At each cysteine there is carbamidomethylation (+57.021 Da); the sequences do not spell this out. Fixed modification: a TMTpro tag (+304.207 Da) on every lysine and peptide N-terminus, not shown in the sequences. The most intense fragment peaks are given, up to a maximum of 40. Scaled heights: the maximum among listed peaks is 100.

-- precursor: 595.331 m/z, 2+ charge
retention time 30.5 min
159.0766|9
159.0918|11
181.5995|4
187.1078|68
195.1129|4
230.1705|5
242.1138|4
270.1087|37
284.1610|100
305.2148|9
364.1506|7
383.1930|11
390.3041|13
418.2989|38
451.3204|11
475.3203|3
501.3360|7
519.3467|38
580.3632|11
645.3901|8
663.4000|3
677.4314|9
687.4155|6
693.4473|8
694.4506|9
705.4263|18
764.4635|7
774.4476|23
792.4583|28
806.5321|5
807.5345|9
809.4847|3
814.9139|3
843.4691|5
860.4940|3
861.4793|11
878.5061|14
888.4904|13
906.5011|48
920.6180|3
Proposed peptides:
1. ITWSNPPA: 99%
Elemental formula: C49[13C]7H85N11[15N]2O15 | Calculated mass: 1188.6464 Da | Share of listed intensity explained: 73% | Cleavages seen: 6 of 7 | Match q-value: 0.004 | Specificity: one end was not made by the enzyme
Ion assignments: 187.1078: y2, 284.1610: y3, 418.2989: b1, 519.3467: b2, 705.4263: b3, 792.4583: b4, 906.5011: b5, 501.3360: b2-H2O, 687.4155: b3-H2O, 774.4476: b4-H2O, 888.4904: b5-H2O, 390.3041: a1, 677.4314: a3, 764.4635: a4, 878.5061: a5, 195.1129: internal-PP, 159.0918: immonium W, 305.2148: intact tag

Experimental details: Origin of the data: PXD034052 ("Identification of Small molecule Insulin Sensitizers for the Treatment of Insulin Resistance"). Species sampled: Mus musculus. Conditions of this sample: multiplex: pooled TMTpro-16plex channels of mixed experimental conditions. Digestion: trypsin. Peptides were fragmented with HCD and the spectra were recorded on Orbitrap Eclipse.